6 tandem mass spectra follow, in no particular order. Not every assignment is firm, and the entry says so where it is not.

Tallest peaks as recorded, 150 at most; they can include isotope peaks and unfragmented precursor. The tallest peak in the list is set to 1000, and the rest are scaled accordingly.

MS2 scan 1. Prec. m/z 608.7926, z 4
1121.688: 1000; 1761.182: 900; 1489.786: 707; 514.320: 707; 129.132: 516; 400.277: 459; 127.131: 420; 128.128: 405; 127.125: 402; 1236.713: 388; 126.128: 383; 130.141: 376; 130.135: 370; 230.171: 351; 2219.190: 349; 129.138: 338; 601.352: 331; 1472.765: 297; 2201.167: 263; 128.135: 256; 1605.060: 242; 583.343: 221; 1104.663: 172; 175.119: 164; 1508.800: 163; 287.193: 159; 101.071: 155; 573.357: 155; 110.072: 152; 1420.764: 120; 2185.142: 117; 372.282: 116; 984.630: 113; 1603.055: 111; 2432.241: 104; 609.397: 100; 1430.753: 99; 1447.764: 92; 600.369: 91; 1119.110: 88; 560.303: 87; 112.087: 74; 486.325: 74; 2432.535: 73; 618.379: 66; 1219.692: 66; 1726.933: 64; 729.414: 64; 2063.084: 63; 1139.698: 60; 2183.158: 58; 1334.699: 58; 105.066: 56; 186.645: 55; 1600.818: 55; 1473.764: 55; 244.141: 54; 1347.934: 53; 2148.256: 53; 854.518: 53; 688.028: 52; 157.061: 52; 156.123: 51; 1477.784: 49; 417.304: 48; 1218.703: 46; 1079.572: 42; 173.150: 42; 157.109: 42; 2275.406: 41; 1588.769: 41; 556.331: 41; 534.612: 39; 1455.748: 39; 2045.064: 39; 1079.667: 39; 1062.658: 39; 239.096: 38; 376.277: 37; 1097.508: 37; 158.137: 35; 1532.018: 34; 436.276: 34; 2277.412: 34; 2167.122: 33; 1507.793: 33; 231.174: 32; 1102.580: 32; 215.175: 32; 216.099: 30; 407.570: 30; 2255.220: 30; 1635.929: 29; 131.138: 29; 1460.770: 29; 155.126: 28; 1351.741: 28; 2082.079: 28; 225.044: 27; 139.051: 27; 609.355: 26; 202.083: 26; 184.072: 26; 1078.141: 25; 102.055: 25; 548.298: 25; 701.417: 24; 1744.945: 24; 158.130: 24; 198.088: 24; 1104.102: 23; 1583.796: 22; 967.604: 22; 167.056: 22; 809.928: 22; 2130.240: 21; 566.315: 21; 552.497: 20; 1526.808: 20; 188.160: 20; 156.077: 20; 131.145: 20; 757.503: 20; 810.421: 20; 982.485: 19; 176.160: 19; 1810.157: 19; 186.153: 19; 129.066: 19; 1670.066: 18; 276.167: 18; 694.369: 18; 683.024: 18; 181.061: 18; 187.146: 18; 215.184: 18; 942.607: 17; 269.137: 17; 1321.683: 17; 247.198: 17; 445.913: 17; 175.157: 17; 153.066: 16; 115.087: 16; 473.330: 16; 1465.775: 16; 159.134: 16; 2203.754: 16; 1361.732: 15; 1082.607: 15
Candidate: (tmt)-GLNSQS(ph)SDDHLNK(tmt)RS(ph)R
Probability: 0.55
Runners-up: (tmt)-GLNSQSS(ph)DDHLNK(tmt)RS(ph)R (0.45)
Peak annotations for the first candidate:
101.071: Imm-Q
110.072: Imm-H
112.087: Imm-R-17
126.128: tag reporter
127.125: tag reporter
127.131: tag reporter
128.128: tag reporter
128.135: tag reporter
129.132: tag reporter
129.138: tag reporter
130.135: tag reporter
130.141: tag reporter
131.138: tag reporter
131.145: tag reporter
157.109: y1-18
175.119: y1
230.171: intact tag
231.174: intact tag+i
244.141: y2-98
287.193: b1
372.282: a2
400.277: b2
436.276: y5-98^2
486.325: a3
514.320: b3
573.357: a4
583.343: b4-18
601.352: b4
701.417: a5
729.414: b5
757.503: y4-98
984.630: y6-98
1082.607: y6
1121.688: y7-98
1236.713: y8-98
1334.699: y8
1351.741: y9-98

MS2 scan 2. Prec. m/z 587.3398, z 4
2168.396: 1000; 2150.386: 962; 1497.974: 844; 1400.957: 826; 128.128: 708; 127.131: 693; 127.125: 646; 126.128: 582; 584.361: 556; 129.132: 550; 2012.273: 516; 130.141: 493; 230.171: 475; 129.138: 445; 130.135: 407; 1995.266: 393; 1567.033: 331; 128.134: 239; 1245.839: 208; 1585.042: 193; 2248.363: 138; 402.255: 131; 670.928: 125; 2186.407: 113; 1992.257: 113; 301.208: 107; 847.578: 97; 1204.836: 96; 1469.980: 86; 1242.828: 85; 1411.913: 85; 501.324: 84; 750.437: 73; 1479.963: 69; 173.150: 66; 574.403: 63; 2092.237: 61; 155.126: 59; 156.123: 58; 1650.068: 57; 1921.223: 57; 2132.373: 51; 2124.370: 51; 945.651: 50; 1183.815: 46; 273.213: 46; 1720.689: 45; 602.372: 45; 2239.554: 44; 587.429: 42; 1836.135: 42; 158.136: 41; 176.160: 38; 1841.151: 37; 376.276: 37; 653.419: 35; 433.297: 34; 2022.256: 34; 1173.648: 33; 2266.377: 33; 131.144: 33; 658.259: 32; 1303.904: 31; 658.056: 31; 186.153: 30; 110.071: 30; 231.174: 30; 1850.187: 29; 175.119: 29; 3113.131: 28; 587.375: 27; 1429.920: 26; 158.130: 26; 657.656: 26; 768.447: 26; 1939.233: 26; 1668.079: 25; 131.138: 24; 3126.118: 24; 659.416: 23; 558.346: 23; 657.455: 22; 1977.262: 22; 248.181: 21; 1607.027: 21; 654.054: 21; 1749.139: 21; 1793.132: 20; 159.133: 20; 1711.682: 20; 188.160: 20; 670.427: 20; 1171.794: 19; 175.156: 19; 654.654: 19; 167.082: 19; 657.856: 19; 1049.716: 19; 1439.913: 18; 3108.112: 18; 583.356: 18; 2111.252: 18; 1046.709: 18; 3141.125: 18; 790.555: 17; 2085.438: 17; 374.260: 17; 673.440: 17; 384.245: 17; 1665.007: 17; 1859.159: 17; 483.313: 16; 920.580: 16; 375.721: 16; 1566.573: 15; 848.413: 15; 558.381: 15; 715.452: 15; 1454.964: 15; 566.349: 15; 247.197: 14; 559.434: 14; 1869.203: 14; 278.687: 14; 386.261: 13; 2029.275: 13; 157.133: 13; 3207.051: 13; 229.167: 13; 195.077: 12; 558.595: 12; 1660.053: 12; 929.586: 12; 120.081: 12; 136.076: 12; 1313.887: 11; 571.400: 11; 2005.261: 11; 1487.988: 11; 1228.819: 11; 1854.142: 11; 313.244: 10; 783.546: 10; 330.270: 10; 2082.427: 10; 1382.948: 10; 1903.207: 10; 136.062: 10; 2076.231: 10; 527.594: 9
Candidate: (tmt)-ATVT(ph)PS(ph)PVK(tmt)GK(tmt)GK(tmt)
Probability: 0.99
Runners-up: none
PTMs: a TMT 6/10/11-plex tag on the N-terminus, phosphorylation on T4, phosphorylation on S6, a TMT 6/10/11-plex tag on K9, a TMT 6/10/11-plex tag on K11 and a TMT 6/10/11-plex tag on K13; Bond coverage: 11 of 12; Protein match: Nuclear ubiquitous casein and cyclin-dependent kinase substrate 1 (NUCKS1, Q9H1E3); Stretches of unproven order: P5-S6
Peak annotations:
126.128: tag reporter
127.125: tag reporter
127.131: tag reporter
128.128: tag reporter
128.134: tag reporter
129.132: tag reporter
129.138: tag reporter
130.135: tag reporter
130.141: tag reporter
131.138: tag reporter
131.144: tag reporter
230.171: intact tag
231.174: intact tag+i
273.213: a1
301.208: b1
374.260: a2
376.276: y1
384.245: b2-18
402.255: b2
433.297: y2
483.313: b3-18
501.324: b3
584.361: b4-98
790.555: y3
847.578: y4
848.413: b6-98
1204.836: y5
1303.904: y6
1400.957: y7
1469.980: y8-98
1567.033: y9-98
1665.007: y9

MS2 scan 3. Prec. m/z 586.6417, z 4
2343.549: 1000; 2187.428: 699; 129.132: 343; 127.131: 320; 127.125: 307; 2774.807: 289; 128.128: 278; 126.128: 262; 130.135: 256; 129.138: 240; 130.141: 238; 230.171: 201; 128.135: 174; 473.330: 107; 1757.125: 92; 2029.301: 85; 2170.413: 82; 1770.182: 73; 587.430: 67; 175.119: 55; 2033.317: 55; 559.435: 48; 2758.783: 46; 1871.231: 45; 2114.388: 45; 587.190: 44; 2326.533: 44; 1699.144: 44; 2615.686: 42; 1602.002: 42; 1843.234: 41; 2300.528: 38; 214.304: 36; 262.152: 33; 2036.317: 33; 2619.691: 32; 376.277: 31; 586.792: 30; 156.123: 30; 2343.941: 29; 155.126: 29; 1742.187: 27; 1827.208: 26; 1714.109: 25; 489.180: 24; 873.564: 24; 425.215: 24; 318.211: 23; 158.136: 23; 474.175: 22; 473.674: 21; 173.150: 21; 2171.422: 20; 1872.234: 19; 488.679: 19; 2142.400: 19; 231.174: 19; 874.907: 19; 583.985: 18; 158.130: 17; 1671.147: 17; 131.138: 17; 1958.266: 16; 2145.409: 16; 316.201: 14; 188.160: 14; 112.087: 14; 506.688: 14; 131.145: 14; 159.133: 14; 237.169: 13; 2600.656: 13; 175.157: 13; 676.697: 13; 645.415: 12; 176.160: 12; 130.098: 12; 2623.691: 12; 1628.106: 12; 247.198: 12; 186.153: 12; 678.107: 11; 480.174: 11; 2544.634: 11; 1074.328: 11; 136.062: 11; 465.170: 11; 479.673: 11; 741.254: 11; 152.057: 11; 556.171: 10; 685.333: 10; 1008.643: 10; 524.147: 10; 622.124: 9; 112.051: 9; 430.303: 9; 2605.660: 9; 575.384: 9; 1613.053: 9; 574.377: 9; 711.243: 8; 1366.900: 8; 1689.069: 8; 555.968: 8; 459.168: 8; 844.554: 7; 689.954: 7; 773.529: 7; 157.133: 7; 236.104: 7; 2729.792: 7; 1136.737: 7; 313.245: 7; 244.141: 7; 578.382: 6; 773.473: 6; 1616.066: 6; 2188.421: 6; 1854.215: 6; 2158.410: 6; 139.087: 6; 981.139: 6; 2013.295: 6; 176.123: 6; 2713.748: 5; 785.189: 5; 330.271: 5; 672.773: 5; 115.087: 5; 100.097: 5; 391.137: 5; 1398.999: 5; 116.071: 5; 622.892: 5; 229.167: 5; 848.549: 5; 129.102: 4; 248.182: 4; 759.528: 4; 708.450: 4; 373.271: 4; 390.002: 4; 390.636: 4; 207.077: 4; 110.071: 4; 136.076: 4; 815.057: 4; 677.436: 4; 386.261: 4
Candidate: (tmt)-K(tmt)PK(tmt)K(tmt)ATGAATPK(tmt)
Probability: 0.90
Runners-up: none
PTMs: a TMT 6/10/11-plex tag on the N-terminus, a TMT 6/10/11-plex tag on K1, a TMT 6/10/11-plex tag on K3, a TMT 6/10/11-plex tag on K4 and a TMT 6/10/11-plex tag on K12; Bond coverage: 8 of 11; Protein match: Histone H1.4 (H1-4, P10412); Stretches of unproven order: P2-K4, A5-T6
Peak annotations:
126.128: tag reporter
127.125: tag reporter
127.131: tag reporter
128.128: tag reporter
128.135: tag reporter
129.132: tag reporter
129.138: tag reporter
130.135: tag reporter
130.141: tag reporter
131.138: tag reporter
131.145: tag reporter
230.171: intact tag
231.174: intact tag+i
237.169: y2^2
376.277: y1
473.330: y2
559.435: a1
574.377: y3
645.415: y4
773.473: y6
1398.999: b4
1628.106: b7
1671.147: a8
1699.144: b8
1742.187: a9
1757.125: y11
1770.182: b9
1843.234: a10
1854.215: b10-17
1871.231: b10
1872.234: b10+i
2343.549: parent

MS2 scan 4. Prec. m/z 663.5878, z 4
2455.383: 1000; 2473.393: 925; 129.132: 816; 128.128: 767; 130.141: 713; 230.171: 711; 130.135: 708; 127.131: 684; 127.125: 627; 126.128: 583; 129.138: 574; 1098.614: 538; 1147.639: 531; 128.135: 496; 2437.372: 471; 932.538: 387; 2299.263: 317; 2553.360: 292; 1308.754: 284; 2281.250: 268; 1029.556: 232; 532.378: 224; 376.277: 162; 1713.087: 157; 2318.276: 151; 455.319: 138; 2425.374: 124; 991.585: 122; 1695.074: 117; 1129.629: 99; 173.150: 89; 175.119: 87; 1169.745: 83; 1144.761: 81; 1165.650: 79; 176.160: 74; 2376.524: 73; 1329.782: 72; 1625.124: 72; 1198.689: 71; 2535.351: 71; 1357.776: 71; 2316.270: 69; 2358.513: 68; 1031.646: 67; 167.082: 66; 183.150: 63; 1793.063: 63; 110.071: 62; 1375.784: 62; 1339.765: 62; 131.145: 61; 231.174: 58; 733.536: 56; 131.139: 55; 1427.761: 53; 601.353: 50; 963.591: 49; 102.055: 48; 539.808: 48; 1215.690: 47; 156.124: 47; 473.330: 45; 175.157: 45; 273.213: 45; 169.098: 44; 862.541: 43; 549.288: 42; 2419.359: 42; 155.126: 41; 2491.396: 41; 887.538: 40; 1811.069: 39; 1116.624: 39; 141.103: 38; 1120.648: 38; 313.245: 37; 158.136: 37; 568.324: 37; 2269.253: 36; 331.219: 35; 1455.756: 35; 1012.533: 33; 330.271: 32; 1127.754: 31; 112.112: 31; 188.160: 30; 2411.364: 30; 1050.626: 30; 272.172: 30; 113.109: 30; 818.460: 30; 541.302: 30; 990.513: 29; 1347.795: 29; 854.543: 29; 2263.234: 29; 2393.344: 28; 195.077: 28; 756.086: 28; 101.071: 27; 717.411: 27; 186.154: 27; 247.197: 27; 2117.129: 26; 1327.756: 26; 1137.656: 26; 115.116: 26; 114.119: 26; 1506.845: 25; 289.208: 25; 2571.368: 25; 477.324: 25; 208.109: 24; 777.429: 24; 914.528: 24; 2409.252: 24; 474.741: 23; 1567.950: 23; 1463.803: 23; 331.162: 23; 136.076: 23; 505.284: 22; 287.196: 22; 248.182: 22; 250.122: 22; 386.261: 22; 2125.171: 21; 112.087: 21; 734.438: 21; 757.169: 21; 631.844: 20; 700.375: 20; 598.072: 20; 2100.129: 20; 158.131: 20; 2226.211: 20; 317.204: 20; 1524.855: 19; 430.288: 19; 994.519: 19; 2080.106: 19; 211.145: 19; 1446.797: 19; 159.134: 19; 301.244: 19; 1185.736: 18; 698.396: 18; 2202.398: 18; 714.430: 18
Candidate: (tmt)-TSSK(tmt)ESS(ph)PIPS(ph)PTSDRK(tmt)
Probability: 0.95
Runners-up: none
PTMs: a TMT 6/10/11-plex tag on the N-terminus, a TMT 6/10/11-plex tag on K4, phosphorylation on S7, phosphorylation on S11 and a TMT 6/10/11-plex tag on K17; Bond coverage: 10 of 16; Protein match: Spectrin beta chain, non-erythrocytic 1 (SPTBN1, Q01082); Stretches of unproven order: S7-I9, P10-S11, P12-T13, S14-D15
Peak annotations:
102.055: Imm-E
112.087: Imm-R-17
126.128: tag reporter
127.125: tag reporter
127.131: tag reporter
128.128: tag reporter
128.135: tag reporter
129.132: tag reporter
129.138: tag reporter
130.135: tag reporter
130.141: tag reporter
131.139: tag reporter
131.145: tag reporter
230.171: intact tag
231.174: intact tag+i
331.219: b1
376.277: y1
505.284: b3
532.378: y2
539.808: b6^2
717.411: y4-17
734.438: y4
818.460: y5-17
862.541: b4
914.528: y6-18
932.538: y6
963.591: a5
991.585: b5
1098.614: y8-98
1147.639: b7-98
1308.754: y10-98
1357.776: b9-98
1427.761: a9
1455.756: b9

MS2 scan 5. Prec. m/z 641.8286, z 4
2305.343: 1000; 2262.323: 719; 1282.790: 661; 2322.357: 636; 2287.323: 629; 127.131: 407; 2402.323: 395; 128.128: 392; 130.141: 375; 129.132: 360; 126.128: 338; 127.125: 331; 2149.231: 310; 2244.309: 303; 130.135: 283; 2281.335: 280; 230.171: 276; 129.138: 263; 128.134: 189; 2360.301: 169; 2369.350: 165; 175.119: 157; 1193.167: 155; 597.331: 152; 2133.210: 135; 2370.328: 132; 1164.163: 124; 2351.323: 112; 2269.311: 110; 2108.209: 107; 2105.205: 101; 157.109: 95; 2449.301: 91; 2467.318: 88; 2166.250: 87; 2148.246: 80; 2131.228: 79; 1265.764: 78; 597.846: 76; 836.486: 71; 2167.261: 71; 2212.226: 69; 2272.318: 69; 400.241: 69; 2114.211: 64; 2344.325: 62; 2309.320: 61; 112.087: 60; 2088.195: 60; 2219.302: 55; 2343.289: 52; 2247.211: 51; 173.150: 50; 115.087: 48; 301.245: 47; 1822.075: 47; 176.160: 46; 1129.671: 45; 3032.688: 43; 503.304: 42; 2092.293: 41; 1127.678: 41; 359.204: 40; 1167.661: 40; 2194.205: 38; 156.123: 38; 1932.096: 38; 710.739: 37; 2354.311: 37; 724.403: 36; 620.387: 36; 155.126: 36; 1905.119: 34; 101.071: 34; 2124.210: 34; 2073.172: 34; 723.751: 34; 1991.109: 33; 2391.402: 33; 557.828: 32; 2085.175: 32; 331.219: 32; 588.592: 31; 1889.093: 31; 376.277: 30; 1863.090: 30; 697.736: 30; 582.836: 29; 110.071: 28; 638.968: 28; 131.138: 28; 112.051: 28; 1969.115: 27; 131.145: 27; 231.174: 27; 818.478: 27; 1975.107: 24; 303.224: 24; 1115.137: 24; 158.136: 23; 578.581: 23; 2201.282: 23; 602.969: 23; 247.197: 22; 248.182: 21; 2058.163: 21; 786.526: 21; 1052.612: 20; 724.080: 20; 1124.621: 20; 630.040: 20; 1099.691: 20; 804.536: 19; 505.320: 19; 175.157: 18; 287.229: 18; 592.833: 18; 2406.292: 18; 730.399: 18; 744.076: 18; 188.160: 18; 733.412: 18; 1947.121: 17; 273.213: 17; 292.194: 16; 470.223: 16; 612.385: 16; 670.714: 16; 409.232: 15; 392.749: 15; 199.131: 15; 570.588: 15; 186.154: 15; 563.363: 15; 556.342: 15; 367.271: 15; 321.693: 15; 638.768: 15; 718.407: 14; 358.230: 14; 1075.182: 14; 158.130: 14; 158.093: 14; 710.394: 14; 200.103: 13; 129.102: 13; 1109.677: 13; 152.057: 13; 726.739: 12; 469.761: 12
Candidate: (tmt)-TS(ph)M(ox)K(tmt)IQQNQS(ph)IRRPSR
Probability: 0.80
Runners-up: (tmt)-TS(ph)M(ox)K(tmt)IQQNQSIRRPS(ph)R (0.05)
Protein match: Rho-associated protein kinase 2 (ROCK2, O75116)
Peak annotations for the first candidate:
101.071: Imm-Q
112.087: Imm-R-17
126.128: tag reporter
127.125: tag reporter
127.131: tag reporter
128.128: tag reporter
128.134: tag reporter
129.132: tag reporter
129.138: tag reporter
130.135: tag reporter
130.141: tag reporter
131.138: tag reporter
131.145: tag reporter
157.109: y1-18
158.093: y1-17
175.119: y1
230.171: intact tag
231.174: intact tag+i
303.224: a1
331.219: b1
359.204: y3
392.749: y6^2
400.241: b2-98
470.223: a2
1822.075: y13-98
1969.115: y14-98

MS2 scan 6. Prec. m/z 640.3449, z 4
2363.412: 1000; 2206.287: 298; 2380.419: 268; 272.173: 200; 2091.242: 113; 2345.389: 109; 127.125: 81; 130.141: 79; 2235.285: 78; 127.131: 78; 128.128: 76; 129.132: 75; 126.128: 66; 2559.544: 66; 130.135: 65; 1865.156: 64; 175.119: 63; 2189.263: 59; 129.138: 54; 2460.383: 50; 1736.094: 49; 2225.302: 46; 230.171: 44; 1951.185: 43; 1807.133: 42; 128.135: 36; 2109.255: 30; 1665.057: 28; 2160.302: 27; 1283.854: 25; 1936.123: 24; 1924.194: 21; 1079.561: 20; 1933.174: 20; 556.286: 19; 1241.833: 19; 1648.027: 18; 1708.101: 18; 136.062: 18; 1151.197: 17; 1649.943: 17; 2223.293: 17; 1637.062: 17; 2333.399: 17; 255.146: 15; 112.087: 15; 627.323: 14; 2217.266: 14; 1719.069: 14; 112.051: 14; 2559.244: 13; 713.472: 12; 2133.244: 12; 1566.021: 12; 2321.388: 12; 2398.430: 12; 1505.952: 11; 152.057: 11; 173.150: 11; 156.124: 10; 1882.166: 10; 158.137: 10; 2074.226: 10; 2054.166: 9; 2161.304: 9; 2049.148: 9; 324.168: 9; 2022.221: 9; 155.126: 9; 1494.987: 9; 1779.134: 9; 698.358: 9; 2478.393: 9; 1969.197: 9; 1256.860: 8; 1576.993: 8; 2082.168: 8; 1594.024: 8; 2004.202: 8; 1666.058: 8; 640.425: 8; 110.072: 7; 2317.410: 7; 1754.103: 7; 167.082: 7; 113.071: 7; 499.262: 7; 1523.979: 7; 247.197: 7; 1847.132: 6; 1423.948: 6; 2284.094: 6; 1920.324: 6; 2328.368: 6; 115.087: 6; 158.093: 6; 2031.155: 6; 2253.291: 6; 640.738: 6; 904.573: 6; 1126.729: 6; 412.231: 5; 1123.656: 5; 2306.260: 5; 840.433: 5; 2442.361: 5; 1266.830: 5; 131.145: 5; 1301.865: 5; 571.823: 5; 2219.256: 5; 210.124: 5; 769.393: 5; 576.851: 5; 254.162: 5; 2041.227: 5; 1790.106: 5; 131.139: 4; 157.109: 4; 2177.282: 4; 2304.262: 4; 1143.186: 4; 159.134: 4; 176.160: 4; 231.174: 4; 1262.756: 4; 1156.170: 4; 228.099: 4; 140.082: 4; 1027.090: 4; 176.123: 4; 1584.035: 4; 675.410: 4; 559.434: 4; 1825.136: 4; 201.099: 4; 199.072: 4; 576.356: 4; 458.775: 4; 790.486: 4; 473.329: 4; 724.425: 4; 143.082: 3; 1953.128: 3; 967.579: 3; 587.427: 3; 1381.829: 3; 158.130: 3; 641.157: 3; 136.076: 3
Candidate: (tmt)-K(tmt)GS(ph)GK(tmt)RPAAAAAAGSAS(ph)PR
Probability: 0.80
Runners-up: (tmt)-K(tmt)GS(ph)GK(tmt)RPAAAAAAGS(ph)ASPR (0.10)
Protein match: ATPase WRNIP1 (WRNIP1, Q96S55)
Peak annotations for the first candidate:
112.087: Imm-R-17
126.128: tag reporter
127.125: tag reporter
127.131: tag reporter
128.128: tag reporter
128.135: tag reporter
129.132: tag reporter
129.138: tag reporter
130.135: tag reporter
130.141: tag reporter
131.139: tag reporter
131.145: tag reporter
157.109: y1-18
158.093: y1-17
175.119: y1
176.123: y1+i
230.171: intact tag
231.174: intact tag+i
254.162: y2-18
255.146: y2-17
272.173: y2
412.231: y4-98
499.262: y5-98
556.286: y6-98
559.434: a1
587.427: b1
627.323: y7-98
698.358: y8-98
713.472: b3-98
769.393: y9-98
840.433: y10-98
1079.561: y13-98
1283.854: b6-98
1381.829: b6
1594.024: b10-98
1649.943: y16-98
1665.057: b11-98
1666.058: b11-98+i
1736.094: b12-98
1807.133: b13-98
1951.185: b15-98
2022.221: b16-98
2031.155: b15-18
2049.148: b15

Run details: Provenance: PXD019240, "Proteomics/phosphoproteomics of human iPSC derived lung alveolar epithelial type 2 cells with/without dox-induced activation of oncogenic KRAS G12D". The analysed material came from Homo sapiens. Enzyme used for proteolysis: trypsin. Spectra from Q Exactive HF-X. Fragment m/z values are singly charged equivalents where a charge could be assigned, and as recorded otherwise.